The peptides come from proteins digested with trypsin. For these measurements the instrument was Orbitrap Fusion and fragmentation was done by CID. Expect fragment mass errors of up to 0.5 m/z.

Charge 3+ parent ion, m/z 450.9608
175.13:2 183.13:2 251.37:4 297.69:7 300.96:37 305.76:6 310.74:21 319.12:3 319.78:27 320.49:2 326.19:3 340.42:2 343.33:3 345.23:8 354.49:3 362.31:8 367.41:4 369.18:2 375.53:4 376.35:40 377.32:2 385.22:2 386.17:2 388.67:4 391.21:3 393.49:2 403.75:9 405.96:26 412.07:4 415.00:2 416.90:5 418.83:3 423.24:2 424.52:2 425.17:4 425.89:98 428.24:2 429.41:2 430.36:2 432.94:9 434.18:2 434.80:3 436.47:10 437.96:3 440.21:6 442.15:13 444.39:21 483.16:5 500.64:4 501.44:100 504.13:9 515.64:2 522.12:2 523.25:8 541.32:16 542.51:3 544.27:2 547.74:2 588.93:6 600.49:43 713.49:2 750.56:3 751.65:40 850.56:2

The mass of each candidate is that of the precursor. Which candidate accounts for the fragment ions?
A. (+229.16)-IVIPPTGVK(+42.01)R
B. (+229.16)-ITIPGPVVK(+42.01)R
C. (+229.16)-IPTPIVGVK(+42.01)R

C, peptide (+229.16)-IPTPIVGVK(+42.01)R.

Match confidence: 99%
Annotated peaks:
y(5)^2 300.96
b(4)^2 319.78
b(1) 343.33
y(2) 345.23
b(5)^2 376.35
y(7)^2 405.96
b(6)^2 425.89
y(3) 444.39
y(4) 501.44
b(8)^2 504.13
b(3) 541.32
b(3) iso1 542.51
b(9)^2 588.93
y(5) 600.49
y(6) 713.49
b(5) 751.65